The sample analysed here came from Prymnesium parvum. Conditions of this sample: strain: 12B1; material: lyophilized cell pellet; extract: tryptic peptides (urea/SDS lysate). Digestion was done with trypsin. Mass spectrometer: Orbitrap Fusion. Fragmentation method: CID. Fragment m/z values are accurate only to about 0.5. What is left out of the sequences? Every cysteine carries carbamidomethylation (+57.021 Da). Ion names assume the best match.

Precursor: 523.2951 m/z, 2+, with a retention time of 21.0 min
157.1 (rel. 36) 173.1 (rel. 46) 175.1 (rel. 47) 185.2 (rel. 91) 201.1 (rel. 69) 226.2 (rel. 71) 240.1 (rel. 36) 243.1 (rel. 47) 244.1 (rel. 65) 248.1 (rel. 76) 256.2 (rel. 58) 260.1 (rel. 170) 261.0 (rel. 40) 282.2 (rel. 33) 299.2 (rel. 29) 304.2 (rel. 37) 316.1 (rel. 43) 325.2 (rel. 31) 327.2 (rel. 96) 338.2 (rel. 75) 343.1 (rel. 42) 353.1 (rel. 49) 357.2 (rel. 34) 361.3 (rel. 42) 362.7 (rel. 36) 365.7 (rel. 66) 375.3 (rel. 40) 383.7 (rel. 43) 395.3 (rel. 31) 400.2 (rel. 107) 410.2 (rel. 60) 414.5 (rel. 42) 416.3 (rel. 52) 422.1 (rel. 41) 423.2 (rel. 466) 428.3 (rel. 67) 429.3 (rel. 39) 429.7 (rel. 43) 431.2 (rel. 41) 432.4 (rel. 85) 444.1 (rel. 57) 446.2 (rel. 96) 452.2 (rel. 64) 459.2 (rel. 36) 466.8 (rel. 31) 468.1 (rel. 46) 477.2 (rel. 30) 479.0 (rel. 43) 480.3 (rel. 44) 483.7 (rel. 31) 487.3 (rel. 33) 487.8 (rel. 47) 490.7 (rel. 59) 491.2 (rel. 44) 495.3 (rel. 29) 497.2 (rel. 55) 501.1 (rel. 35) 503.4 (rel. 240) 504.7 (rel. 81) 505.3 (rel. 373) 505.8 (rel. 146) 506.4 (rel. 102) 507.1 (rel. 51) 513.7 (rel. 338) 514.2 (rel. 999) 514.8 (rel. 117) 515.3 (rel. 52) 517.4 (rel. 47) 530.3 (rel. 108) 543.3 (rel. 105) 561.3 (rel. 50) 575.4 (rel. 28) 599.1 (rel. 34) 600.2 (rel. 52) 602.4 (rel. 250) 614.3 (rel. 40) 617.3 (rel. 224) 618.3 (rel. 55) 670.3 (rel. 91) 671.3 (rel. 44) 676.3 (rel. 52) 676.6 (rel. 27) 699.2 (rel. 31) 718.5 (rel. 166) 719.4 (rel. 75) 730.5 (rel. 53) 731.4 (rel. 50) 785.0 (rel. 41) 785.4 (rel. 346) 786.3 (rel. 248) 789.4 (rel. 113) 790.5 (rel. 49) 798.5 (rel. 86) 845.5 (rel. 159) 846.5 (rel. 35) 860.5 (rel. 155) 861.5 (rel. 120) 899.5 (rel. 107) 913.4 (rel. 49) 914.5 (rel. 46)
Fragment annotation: 248.1: y2 +TK | 361.3: y3 +L | 432.4: y4 +A | 503.4: y5 +A | 602.4: y6 +V | 730.5: y7 +K | 845.5: y8 +D | 423.2: y8++ | 201.1: b2 +AE | 316.1: b3 +D | 444.1: b4 +K | 543.3: b5 +V | 614.3: b6 +A | 798.5: b8 +AL | 899.5: b9 +T | 173.1: a2 | 416.3: a4 | 514.2: parent-H2O++ | 846.5: y8 isotope
What it could be:
1. AEDKVAALTK (99%)
Mods: none | Molecular formula: C45H80N12O16 | Calculated mass: 1044.5815 Da